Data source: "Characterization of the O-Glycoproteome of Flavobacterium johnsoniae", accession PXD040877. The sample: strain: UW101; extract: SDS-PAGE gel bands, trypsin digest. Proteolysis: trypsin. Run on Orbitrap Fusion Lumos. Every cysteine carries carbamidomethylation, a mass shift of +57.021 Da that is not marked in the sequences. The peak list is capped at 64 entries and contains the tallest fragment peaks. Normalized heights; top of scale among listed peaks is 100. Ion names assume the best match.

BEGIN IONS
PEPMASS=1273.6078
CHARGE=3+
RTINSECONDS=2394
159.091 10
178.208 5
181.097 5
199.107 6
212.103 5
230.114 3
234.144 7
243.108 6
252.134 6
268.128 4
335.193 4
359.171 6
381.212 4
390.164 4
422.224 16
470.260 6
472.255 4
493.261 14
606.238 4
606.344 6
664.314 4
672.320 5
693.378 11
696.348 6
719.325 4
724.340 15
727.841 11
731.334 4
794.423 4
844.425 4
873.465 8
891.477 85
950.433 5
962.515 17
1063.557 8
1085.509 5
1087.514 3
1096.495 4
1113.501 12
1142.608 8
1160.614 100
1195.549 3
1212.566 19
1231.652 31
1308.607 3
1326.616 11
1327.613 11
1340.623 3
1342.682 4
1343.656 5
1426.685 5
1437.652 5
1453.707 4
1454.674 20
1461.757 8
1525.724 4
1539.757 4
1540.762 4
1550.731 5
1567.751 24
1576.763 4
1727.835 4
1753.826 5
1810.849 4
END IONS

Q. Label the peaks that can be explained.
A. 234.144 -> y2 +SK, 335.193 -> y3 +T, 422.224 -> y4 +S, 493.261 -> y5 +A, 606.344 -> y6 +L, 693.378 -> y7 +S, 794.423 -> y8 +T, 891.477 -> y9 +P, 962.515 -> y10 +A, 1063.557 -> y11 +T, 1160.614 -> y12 +P, 1231.652 -> y13 +A, 212.103 -> b2 +NP, 359.171 -> b3 +F, 472.255 -> b4 +I, 724.340 -> b6 +DH, 950.433 -> b8 +PE, 1113.501 -> b9 +Y, 1212.566 -> b10 +V, 1326.616 -> b11 +N, 1454.674 -> b12 +Q, 727.841 -> b12^2+, 1567.751 -> b13 +I, 1753.826 -> b14 +W, 1810.849 -> b15 +G, 873.465 -> y9-H2O, 1142.608 -> y12-H2O, 1342.682 -> y14-NH3, 1426.685 -> y28-NH3^2+, 1195.549 -> b10-NH3, 1308.607 -> b11-H2O, 1437.652 -> b12-NH3, 719.325 -> b12-NH3^2+, 1550.731 -> b13-NH3, 696.348 -> a6, 1085.509 -> a9, 1539.757 -> a13, 181.097 -> internal PT-H2O, 199.107 -> internal PT, 230.114 -> internal TQ, 243.108 -> internal NQ, 390.164 -> internal PEY, 470.260 -> internal PTSLA, 731.334 -> internal PEYVNQ, 159.091 -> imm(W), 1327.613 -> b11 isotope, 1540.762 -> a13 isotope

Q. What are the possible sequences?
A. NPFIDHPEYVNQIWGGTSSTDTQAPTAPTSLASTSK
How sure: 99%

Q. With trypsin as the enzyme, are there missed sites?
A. None present.

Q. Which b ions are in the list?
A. b2, b3, b4, b6, b8, b9, b10, b11, b12, b13, b14 and b15.

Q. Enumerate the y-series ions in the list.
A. y2, y3, y4, y5, y6, y7, y8, y9, y10, y11, y12 and y13.

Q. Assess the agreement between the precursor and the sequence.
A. Taking 1273.6097 as the calculated m/z, the error equals -1.5 ppm.